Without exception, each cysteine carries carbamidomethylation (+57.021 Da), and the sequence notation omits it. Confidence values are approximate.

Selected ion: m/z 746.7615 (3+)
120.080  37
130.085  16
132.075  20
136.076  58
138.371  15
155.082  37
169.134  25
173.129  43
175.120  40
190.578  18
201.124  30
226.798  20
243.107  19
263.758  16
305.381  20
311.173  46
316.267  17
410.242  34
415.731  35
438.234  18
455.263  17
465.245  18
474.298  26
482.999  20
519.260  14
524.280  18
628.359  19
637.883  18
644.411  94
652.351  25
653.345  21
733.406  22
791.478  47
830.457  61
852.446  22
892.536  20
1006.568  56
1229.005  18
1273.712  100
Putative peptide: VTPVNVNQLPGLNTFGISLVR (confidence 0.90)
PTMs: none
Error: +4.2 ppm
Intensity explained: 59%
Source protein: Germin-like protein (OLEA9_A057967, A0A8S0QHX1)
Taxon: Olea europaea
Neutral mass: 2237.263 Da
Stretches of unproven order: V1-T2, P3-Q8, P10-L12, G16-I17, S18-V20
Peak assignments: imm(F) 120.08, int(PG) 155.08, a2 173.13, y1 175.12, b2 201.12, int(NQ) 243.11, int(PVN) 311.17, int(PVNV) 410.24, int(VNQL) 455.26, y4 474.30, int(PVNVN) 524.28, y12-H2O++ 628.36, y6 644.41, y7 791.48, b8 852.45, y8 892.54, y9 1006.57, y12 1273.71

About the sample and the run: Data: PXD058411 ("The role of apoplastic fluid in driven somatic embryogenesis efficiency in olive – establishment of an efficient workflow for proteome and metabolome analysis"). This one is from Olea europaea subsp. europaea. Conditioned medium centrifuged, filtered (0.45/0.22 µm), lyophilized, TCA/acetone precipitated (or loaded directly), S-Trap trypsin digestion, C18 StageTip cleanup; nanoLC on 50 cm C18, 90 min gradient, Orbitrap Exploris 240 positive DDA top20 HCD. The sample: strain: cultivar Galega vulgar, embryogenic line; material: conditioned culture medium (secretome). Enzyme used for proteolysis: trypsin. The peptides were measured on Orbitrap Exploris 240.